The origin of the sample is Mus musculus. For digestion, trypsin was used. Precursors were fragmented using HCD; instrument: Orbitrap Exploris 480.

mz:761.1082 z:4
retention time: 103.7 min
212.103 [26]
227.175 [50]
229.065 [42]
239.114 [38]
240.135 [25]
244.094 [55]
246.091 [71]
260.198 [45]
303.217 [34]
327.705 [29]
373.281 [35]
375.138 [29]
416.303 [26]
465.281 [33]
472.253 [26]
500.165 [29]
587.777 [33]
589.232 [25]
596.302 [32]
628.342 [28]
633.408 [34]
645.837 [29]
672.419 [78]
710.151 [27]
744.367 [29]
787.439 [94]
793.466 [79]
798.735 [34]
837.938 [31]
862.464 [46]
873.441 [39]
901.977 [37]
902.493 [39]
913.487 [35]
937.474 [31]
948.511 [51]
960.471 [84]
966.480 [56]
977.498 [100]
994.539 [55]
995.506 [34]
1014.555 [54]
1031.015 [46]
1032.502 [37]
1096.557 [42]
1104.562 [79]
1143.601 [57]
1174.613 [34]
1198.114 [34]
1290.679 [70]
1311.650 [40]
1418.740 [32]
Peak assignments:
303.217: y2+ +RK
416.303: y3+ +L
672.419: y5+ +QQ
787.439: y6+ +D
1014.555: y8+ +NL
1143.601: y9+ +E
1290.679: y10+ +F
645.837: y10++
1418.740: y11+ +Q
837.938: y13++ +QQ
901.977: y14++ +K
1031.015: y16++ +EE
1104.562: y17++ +F
798.735: y18+++ +W
246.091: b2+ +MN
375.138: b3+ +E
229.065: b2-NH3+
Ranking:
* MNESDAWFEEKQQQFENLDQQLRK [confident]
Modifications: none
Chemical formula: C131H197N37O45S
Monoisotopic mass: 3040.3985 Da
Precursor error: +1.7 ppm
Intensity explained: 37%
From protein: Sorting nexin-2 (Snx2, Q9CWK8)
Species: Mus musculus
Observed mass: 3040.404 Da